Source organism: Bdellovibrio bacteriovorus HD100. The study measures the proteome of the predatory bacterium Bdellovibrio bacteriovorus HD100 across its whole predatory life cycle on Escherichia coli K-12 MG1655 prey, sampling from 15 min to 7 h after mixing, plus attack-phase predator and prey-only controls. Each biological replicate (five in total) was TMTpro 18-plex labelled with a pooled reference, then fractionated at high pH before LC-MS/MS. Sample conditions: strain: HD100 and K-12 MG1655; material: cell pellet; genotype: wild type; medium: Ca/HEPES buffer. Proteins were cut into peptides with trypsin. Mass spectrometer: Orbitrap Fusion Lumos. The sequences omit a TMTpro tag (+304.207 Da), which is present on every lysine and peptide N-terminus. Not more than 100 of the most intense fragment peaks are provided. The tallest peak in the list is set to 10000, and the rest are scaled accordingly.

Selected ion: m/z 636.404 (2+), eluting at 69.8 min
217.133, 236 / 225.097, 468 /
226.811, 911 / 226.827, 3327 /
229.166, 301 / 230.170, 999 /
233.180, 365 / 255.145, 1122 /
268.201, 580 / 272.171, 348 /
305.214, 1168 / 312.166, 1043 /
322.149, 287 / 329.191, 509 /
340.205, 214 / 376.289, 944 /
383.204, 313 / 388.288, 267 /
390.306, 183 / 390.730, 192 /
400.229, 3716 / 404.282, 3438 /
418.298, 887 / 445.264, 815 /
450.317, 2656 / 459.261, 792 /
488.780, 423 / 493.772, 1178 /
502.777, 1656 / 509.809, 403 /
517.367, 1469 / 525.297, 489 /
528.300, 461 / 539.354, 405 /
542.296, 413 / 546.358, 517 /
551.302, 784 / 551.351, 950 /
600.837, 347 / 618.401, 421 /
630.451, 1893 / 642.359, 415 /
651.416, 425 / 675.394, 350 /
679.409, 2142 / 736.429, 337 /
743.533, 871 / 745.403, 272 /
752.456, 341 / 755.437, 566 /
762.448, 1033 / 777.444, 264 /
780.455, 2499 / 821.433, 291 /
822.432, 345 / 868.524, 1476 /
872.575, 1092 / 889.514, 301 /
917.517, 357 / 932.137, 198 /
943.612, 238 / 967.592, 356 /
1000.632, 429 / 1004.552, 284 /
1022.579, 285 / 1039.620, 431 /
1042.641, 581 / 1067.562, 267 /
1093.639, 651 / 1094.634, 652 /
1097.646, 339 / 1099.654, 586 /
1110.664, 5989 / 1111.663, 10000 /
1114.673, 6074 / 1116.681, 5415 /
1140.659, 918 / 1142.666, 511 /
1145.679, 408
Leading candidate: VILIEAGPR
Confidence: 0.65
Runners-up: VLLIEAGPR, probability 0.35
The sequence fits with Ile and with Leu.
Measured neutral mass: 1270.793 Da
Peak identities for the leading candidate: 272.17 -> y2 | 329.19 -> y3 | 400.23 -> y4 | 642.36 -> y6 | 755.44 -> y7 | 868.52 -> y8 | 404.28 -> b1 | 517.37 -> b2 | 630.45 -> b3 | 743.53 -> b4 | 872.58 -> b5 | 943.61 -> b6 | 1000.63 -> b7 | 255.15 -> y2-NH3 | 312.17 -> y3-NH3 | 383.20 -> y4-NH3 | 376.29 -> a1 | 305.21 -> cleaved tag